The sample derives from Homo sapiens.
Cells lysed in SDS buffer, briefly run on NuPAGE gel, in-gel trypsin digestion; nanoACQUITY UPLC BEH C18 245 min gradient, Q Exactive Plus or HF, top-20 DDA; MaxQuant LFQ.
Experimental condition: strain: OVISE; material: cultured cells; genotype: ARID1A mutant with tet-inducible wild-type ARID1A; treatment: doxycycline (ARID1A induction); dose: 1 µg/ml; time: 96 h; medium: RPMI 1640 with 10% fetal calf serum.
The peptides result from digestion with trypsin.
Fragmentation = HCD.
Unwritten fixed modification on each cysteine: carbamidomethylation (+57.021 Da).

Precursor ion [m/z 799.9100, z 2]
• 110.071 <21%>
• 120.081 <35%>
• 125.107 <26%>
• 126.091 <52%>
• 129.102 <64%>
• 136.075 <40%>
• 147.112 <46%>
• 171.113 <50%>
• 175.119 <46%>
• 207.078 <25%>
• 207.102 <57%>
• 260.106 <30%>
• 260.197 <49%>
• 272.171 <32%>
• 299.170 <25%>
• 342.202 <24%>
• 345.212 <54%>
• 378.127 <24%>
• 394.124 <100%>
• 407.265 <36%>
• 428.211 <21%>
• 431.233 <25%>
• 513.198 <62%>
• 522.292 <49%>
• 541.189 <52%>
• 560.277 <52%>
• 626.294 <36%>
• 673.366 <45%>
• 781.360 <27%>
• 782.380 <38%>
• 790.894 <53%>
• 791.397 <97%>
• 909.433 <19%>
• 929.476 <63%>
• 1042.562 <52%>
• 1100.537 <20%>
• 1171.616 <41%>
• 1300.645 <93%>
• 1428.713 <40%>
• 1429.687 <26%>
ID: (+42.01)-KQEELQQLEQQR (secure, 99%)
Mods: acetylation on the N-terminus
Formula: C66H111N21O25
Monoisotopic mass: 1597.8060 Da
Error: -0.3 ppm
Matched intensity: 41%
Backbone bonds with an ion: 9 of 11
From protein: Plectin (PLEC, Q15149)
Residues: 2706-2717
Species: Homo sapiens
Ion assignments: 171.113 (b1) | 175.119 (y1) | 299.170 (b2) | 428.211 (b3) | 431.233 (y3) | 560.277 (y4) | 673.366 (y5) | 790.894 (precursor-H2O^2+) | 791.397 (precursor-NH3^2+) | 909.433 (b7-NH3) | 929.476 (y7) | 1042.562 (y8) | 1171.616 (y9) | 1300.645 (y10) | 1428.713 (y11)